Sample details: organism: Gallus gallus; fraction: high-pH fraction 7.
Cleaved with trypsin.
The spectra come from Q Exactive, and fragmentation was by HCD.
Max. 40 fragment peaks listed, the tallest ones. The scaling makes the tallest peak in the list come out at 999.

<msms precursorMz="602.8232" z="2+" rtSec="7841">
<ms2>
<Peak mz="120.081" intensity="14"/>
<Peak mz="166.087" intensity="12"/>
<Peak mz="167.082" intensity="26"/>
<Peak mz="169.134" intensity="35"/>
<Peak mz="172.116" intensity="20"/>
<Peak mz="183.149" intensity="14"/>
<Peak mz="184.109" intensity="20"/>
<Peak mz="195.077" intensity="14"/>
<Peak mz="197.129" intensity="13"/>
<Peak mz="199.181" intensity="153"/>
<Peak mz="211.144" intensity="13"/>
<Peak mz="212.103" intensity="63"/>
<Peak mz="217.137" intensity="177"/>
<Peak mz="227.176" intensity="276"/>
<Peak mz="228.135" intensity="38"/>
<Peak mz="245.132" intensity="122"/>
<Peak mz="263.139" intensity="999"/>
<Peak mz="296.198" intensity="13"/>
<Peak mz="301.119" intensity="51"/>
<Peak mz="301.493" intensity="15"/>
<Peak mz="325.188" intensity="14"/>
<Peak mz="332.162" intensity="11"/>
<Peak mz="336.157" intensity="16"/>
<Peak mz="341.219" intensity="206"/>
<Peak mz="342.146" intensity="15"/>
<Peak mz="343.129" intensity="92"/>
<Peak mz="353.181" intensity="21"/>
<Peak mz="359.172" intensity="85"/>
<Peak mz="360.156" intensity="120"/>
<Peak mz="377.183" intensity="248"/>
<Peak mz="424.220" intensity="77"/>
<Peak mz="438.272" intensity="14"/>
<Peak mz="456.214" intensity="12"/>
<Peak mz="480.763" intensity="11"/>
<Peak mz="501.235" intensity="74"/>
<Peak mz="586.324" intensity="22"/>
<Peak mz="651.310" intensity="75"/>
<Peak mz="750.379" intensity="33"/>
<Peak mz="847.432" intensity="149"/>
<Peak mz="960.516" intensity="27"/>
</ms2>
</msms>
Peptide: MILPVGADNFK
P(correct): 0.85
PTMs: none | Calculated monoisotopic mass: 1203.6322 Da | Backbone bonds with an ion: 4 of 10 | Termini: one end was not made by the enzyme | Order not shown by the fragments: M1-I2, G6-K11
Fragment assignments:
immonium F 120.081
a2 217.137
internal VGA 228.135
b2 245.132
internal PVGA 325.188
y8(2+) 424.220
y9(2+) 480.763
y6 651.310
y7 750.379
y8 847.432
y9 960.516